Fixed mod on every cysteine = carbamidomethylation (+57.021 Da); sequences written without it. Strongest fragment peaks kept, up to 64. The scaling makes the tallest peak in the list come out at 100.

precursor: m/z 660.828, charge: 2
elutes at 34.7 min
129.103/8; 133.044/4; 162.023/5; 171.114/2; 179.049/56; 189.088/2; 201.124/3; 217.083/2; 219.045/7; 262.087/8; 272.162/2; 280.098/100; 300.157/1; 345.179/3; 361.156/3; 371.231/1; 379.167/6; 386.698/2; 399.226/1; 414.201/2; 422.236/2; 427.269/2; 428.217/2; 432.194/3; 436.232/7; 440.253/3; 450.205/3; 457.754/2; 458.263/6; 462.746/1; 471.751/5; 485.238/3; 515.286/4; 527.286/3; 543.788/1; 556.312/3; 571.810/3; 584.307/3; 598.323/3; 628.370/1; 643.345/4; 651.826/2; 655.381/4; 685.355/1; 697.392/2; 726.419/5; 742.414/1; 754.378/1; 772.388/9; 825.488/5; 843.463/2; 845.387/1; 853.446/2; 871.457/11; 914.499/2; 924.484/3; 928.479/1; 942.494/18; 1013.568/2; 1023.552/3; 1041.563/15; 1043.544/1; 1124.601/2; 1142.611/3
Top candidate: SEKLGGAEVAVTC
Probability: 99%
Runners-up: nothing close
Mods: only the fixed ones; Chemical formula: C54H93N15O21S; Calculated monoisotopic mass: 1319.6391 Da; Protein's organism: Homo sapiens; Peptide ends: one end was not made by the enzyme; Stretches of unproven order: S1-E2, G6-A7
Labelled peaks:
129.103/8 (unknown); 133.044/4 (imm C(cam)); 162.023/5 (unknown); 171.114/2 (int. LG); 179.049/56 (y1); 189.088/2 (a2); 201.124/3 (int. VT); 217.083/2 (b2); 219.045/7 (unknown); 262.087/8 (y2-H2O); 272.162/2 (int. AVT); 280.098/100 (y2); 300.157/1 (int. AEV); 345.179/3 (b3); 361.156/3 (y3-H2O); 371.231/1 (int. EKL); 379.167/6 (y3); 386.698/2 (b8(2+)); 399.226/1 (int. EVAV); 414.201/2 (unknown); 422.236/2 (unknown); 427.269/2 (unknown); 428.217/2 (unknown); 432.194/3 (y4-H2O); 436.232/7 (b9(2+)); 440.253/3 (b4-H2O); 450.205/3 (y4); 457.754/2 (unknown); 458.263/6 (b4); 462.746/1 (b10-H2O(2+)); 471.751/5 (b10(2+)); 485.238/3 (unknown); 515.286/4 (b5); 527.286/3 (unknown); 543.788/1 (y11-H2O(2+)); 556.312/3 (unknown); 571.810/3 (b12(2+)); 584.307/3 (unknown); 598.323/3 (unknown); 628.370/1 (unknown); 643.345/4 (b7); 651.826/2 (p-H2O(2+)); 655.381/4 (unknown); 685.355/1 (unknown); 697.392/2 (unknown); 726.419/5 (unknown); 742.414/1 (unknown); 754.378/1 (b8-H2O); 772.388/9 (b8); 825.488/5 (unknown); 843.463/2 (a9); 845.387/1 (y9-H2O); 853.446/2 (b9-H2O); 871.457/11 (b9); 914.499/2 (a10); 924.484/3 (b10-H2O); 928.479/1 (unknown); 942.494/18 (b10); 1013.568/2 (a11); 1023.552/3 (b11-H2O); 1041.563/15 (b11); 1043.544/1 (unknown); 1124.601/2 (b12-H2O); 1142.611/3 (b12)

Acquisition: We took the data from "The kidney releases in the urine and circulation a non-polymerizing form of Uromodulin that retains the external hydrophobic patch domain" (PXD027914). Biological source: Homo sapiens. The peptides result from digestion with chymotrypsin. The fragments were produced by HCD.